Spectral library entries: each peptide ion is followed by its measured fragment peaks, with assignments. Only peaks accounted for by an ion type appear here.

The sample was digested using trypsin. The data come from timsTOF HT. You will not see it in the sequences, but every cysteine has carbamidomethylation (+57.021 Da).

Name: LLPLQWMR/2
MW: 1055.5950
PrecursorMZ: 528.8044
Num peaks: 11
306.158 2 y2
324.230 1 b3
339.202 4 internal-PLQ
472.263 2 y7^2+
492.238 7 y3
602.288 1 y4-H2O
620.297 22 y4
733.379 16 y5
813.406 2 y6-NH3
830.432 100 y6
943.517 2 y7
Chance of being right: 99%

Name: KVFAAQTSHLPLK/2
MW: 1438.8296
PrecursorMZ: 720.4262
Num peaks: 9
357.249 78 y3
517.316 15 b5
606.836 30 y11^2+
647.372 14 b12^2+
656.380 30 y12^2+
923.531 34 y8
994.559 22 y9
1180.659 24 b11
1212.670 100 y11
Chance of being right: 99%

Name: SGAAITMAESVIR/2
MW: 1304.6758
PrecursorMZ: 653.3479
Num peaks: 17
216.098 3 b3
259.138 4 a4
287.134 12 b4
372.225 6 a5
400.220 5 b5
474.300 3 y4
483.261 4 b6-H2O
501.263 4 b6
501.277 2 y9-H2O^2+
603.348 16 y5
674.384 32 y6
805.423 36 y7
814.380 2 b9-H2O
888.453 2 y8-H2O
906.471 100 y8
1019.554 23 y9
1090.597 11 y10
Chance of being right: 99%

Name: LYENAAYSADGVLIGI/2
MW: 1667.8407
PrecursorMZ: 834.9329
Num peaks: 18
302.210 27 y3
415.291 31 y4
520.238 17 b4
574.252 12 b5-NH3
591.278 33 b5
645.287 20 b6-NH3
662.319 38 b6
797.383 13 a7
808.347 18 b7-NH3
825.378 40 b7
844.480 49 y9
912.405 9 b8
1155.497 20 b11
1236.550 14 b12-H2O
1254.574 100 b12
1367.653 91 b13
1480.743 26 b14
1537.755 17 b15
Chance of being right: 99%